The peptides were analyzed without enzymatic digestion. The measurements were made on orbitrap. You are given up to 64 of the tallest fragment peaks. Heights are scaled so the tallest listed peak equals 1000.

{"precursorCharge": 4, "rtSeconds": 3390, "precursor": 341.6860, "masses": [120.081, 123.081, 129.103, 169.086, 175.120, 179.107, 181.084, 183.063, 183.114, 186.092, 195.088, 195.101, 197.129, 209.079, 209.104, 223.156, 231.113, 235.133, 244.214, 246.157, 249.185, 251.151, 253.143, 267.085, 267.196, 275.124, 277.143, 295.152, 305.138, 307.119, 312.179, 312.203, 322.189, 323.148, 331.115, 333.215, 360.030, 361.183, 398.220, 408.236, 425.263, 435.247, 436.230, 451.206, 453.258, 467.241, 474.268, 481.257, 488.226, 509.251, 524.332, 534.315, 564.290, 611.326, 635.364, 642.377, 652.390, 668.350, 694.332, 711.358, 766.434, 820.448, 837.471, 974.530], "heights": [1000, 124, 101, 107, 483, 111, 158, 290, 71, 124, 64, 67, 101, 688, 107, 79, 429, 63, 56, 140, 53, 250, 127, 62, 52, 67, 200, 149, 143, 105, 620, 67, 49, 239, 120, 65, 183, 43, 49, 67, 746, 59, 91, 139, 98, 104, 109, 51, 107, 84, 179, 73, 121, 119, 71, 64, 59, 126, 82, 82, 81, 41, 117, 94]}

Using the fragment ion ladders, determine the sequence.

The neutral mass of the precursor (m/z 341.6860, 4+) is 1362.715 Da.

y ions in order from the C-terminus, measured from water plus a proton (19.018):
y1 175.120: +156.102 = R
y2 312.179: +137.059 = H
y3 425.263: +113.084 = L/I
y4 524.332: +99.069 = V
y5 652.390: +128.058 = Q
y6 766.434: +114.044 = N
y7 837.471: +71.037 = A
y8 974.530: +137.059 = H
Intact peptide (MH+) less the final y ion: 389.19 = a gap, left open

So far the sequence reads [389.19]HANQVLHR, with masses in place of the unread parts. Leu and Ile weigh the same, so both are written L.

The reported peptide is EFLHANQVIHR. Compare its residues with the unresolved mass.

- EFL: calculated 389.195, observed 389.19
Total: 1362.716 Da calculated, 1362.715 Da from the precursor.

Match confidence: 99%
Ion assignments: {"175.120": "y1", "312.179": "y2", "425.263": "y3", "524.332": "y4", "652.390": "y5", "766.434": "y6", "837.471": "y7", "974.530": "y8", "295.152": "y2-NH3", "408.236": "y3-NH3", "635.364": "y5-NH3", "820.448": "y7-NH3", "509.251": "b4-H2O", "694.332": "b6-H2O", "322.189": "internal LHA", "323.148": "internal HAN", "398.220": "internal FLH", "436.230": "internal LHAN", "451.206": "internal HANQ", "120.081": "immonium F"}